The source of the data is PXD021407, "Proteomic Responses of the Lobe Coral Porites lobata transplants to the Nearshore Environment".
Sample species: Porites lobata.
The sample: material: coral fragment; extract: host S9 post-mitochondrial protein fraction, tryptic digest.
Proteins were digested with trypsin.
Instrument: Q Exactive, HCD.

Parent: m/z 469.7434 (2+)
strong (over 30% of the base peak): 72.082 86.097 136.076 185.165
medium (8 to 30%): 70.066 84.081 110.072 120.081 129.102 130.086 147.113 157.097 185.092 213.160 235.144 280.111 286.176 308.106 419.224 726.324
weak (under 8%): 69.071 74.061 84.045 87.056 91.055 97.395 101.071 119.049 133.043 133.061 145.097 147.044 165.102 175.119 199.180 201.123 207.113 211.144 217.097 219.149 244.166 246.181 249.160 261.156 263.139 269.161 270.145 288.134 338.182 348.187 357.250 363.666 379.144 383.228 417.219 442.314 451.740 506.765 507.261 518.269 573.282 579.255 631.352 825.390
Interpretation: IVFC[Carbamidomethyl]ASNK
ID confidence: 0.99
Modified residues: carbamidomethylation on C4
Molecular formula: C41H67N11O12S
Error: +3.3 ppm
Matched intensity: 58%
Backbone bonds with an ion: 7 of 7
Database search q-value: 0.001
From protein: Lethal giant larvae (PLOB_00004736, A0ABN8NB81)
Residues: 513-520
Taxon: Porites lobata
Measured neutral mass: 937.472 Da
Peak assignments: {"y1": 147.113, "y2": 261.156, "y3": 348.187, "y4": 419.224, "y5": 579.255, "y6": 726.324, "y6^2": 363.666, "y7": 825.390, "b2": 213.160, "y1-H2O": 129.102, "y1-NH3": 130.086, "b5-H2O": 573.282, "a2": 185.165, "internal-FC[Carbamidomethyl]-CO": 280.111, "internal-FC[Carbamidomethyl]": 308.106, "internal-FC[Carbamidomethyl]A": 379.144, "imm V": 72.082, "imm K-NH3": 84.081, "imm L/I": 86.097, "imm N": 87.056, "imm F": 120.081, "imm C(cam)": 133.043}